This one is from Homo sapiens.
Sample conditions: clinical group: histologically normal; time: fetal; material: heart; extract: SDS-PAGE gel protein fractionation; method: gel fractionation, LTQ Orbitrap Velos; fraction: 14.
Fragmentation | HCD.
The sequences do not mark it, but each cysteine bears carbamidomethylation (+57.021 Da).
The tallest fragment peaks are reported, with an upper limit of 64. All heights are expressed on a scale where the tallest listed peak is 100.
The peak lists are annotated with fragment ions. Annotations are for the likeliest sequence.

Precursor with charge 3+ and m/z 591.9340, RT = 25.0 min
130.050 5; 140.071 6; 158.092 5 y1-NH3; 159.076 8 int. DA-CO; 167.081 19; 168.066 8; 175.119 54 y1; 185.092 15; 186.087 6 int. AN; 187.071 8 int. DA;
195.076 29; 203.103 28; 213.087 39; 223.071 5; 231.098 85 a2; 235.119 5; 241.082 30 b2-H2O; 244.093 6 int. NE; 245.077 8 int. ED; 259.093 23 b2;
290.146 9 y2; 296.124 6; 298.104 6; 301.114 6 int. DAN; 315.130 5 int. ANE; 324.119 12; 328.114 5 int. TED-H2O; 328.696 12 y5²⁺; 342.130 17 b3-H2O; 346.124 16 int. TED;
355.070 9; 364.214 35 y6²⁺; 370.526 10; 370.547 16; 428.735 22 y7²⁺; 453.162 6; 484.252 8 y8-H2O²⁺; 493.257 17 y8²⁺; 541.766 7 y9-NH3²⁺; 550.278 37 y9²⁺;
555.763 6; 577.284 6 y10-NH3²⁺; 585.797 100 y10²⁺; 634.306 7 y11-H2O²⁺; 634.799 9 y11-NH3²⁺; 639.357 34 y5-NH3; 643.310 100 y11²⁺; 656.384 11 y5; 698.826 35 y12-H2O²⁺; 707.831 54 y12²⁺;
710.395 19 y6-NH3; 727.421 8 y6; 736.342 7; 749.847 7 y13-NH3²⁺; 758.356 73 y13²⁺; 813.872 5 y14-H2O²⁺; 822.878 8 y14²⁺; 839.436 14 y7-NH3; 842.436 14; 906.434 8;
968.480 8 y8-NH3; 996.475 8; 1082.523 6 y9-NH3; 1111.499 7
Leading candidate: EETEDANEEAPLRDR (secure, 99%)
Modifications: none | Elemental formula: C70H112N22O32 | Mass error: -0.6 ppm | Backbone bonds with an ion: 12 of 14 | Protein: Sarcalumenin (SRL, Q86TD4) | Protein positions: 21-35 | Species: Homo sapiens